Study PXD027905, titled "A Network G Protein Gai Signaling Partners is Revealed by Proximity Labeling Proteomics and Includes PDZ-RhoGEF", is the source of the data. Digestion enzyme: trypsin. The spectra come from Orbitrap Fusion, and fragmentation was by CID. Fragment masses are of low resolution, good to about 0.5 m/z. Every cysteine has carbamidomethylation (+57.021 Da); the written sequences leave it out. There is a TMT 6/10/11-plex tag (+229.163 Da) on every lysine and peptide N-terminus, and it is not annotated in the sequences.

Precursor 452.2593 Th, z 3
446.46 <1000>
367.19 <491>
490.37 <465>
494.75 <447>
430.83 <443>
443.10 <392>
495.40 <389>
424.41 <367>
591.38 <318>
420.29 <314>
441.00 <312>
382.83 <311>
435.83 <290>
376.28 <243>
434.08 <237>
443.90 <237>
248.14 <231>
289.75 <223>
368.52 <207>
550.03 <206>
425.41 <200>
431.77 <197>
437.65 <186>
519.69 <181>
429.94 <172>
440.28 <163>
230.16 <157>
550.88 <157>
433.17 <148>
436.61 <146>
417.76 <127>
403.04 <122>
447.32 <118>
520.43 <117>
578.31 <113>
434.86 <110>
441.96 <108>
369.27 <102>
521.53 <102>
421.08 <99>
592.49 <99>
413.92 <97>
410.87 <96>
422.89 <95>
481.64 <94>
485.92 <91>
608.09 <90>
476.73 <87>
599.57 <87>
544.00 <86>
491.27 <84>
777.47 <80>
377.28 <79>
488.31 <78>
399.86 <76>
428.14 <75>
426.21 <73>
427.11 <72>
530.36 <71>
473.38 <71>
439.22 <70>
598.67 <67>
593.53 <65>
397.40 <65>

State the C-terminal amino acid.
Residue: lysine (K).

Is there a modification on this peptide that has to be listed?
Negative.

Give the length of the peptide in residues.
7 amino acid residues.

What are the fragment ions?
376.28	y1
490.37	y2
591.38	y3
777.47	y4
494.75	y6^2
367.19	b1
578.31	b3
289.75	b3^2
382.83	b4^2
433.17	b5^2
473.38	y2-NH3
424.41	b5-H2O^2
377.28	y1 isotope
491.27	y2 isotope
592.49	y3 isotope

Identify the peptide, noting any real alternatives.
HPNWTNK
Confidence: 0.99

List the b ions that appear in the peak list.
b1, b3, b4 and b5.

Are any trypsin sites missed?
No, none.

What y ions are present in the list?
y1, y2, y3, y4 and y6.